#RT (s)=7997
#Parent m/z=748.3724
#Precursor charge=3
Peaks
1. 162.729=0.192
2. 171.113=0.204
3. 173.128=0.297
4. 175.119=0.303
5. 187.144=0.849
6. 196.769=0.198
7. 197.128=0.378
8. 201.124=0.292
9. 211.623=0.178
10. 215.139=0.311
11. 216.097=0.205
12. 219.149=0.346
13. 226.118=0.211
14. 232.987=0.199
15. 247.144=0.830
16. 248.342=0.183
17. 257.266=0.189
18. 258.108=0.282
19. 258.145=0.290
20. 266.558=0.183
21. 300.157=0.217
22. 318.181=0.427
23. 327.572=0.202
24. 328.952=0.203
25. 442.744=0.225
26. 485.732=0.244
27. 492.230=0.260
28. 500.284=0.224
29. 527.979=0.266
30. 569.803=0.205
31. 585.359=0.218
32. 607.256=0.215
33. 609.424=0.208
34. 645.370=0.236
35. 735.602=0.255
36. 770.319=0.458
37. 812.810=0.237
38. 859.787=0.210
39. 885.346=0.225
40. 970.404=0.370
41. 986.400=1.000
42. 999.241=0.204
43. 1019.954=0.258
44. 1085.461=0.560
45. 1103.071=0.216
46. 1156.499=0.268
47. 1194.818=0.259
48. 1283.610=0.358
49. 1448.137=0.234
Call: VFALSLITNQAVTDYDSEEK [90%]
Modifications: none
Elemental formula: C99H155N23O36
Mass error: -2.3 ppm
Explained intensity: 35%
Bond coverage: 9 of 19
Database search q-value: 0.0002
Observed mass: 2242.095 Da
Assignments: y4 492.230, y5 607.256, y6 770.319, y7 885.346, y8 986.400, y9 1085.461, y10 1156.499, b2 247.144, b3 318.181, y2-H2O 258.145, b5-H2O 500.284, a2 219.149

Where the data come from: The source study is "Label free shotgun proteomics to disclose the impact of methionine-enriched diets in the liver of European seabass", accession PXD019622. Organism(s): Dicentrarchus labrax. Experimental condition: material: liver; time: 85 days of feeding. Proteins were proteolysed with trypsin. Tandem mass spectra were obtained on Q Exactive.